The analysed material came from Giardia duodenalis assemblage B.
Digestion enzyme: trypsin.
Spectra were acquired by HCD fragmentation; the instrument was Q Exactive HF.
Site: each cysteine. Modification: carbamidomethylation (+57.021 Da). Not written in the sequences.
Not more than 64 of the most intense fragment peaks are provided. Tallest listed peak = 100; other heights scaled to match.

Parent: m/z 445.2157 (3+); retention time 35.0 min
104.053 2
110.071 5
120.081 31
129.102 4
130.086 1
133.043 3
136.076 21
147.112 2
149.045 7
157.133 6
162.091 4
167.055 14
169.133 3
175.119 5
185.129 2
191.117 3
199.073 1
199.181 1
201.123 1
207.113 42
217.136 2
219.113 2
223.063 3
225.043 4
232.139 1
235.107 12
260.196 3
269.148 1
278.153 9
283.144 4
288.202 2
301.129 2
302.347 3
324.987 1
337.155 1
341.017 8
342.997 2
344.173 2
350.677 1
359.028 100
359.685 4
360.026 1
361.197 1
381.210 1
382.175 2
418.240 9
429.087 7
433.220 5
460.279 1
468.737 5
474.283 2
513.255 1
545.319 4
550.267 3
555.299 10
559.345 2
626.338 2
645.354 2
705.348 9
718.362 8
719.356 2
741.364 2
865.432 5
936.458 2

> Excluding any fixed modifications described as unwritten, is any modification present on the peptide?
No.

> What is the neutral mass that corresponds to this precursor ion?
Subtract 1.00728 from the m/z and multiply the result by 3: 1332.625 Da.

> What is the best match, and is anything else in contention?
SFYAFYHSVGR, 0.99

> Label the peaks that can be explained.
110.071 [H immonium] | 120.081 [F immonium] | 136.076 [Y immonium] | 175.119 [y1] | 191.117 [internal AF-CO] | 207.113 [a2] | 219.113 [internal AF] | 232.139 [y2] | 235.107 [b2] | 269.148 [y5-H2O^2+] | 278.153 [y5^2+] | 301.129 [internal YH] | 350.677 [y6-H2O^2+] | 359.685 [y6^2+] | 382.175 [internal FYA] | 418.240 [y4] | 433.220 [y7^2+] | 468.737 [y8^2+] | 550.267 [y9^2+] | 555.299 [y5] | 718.362 [y6] | 865.432 [y7] | 936.458 [y8]

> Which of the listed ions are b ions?
b2.

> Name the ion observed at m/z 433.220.
Assignment for m/z 433.220: y7^2+, i.e. the last 7 residues (FYHSVGR), charge 2+.

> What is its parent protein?
phosphoenolpyruvate carboxykinase (GTP) (QR46_2100, A0A132NV30), residues 181 to 191.

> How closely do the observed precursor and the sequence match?
Expected m/z 445.2157; deviation +0.1 ppm.